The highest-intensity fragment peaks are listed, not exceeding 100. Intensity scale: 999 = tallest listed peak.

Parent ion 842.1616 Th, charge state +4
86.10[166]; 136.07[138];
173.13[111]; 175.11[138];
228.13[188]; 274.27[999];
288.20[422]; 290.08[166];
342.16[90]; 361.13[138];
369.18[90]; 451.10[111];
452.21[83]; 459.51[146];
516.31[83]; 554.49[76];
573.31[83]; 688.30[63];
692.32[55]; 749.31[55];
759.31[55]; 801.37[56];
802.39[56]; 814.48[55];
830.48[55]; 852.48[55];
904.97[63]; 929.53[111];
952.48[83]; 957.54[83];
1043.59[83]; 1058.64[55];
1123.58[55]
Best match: SLVC(cam)EC(cam)EAVTAGEVQYAVENLNVNSLLDLR, uncertain
Labelled peaks: 288.20 (y_2); 516.31 (y_4); 830.48 (y_7); 929.53 (y_8); 1043.59 (y_9); 749.31 (b_6); 173.13 (a_2); 86.10 (immonium L/I)

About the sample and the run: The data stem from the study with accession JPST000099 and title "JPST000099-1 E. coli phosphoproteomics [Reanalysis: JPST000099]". Sample origin: Escherichia coli. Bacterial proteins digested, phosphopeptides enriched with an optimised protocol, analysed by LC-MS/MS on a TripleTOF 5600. Experimental condition: extract: phosphopeptide enrichment. Digestion: trypsin. Instrument: TripleTOF 5600.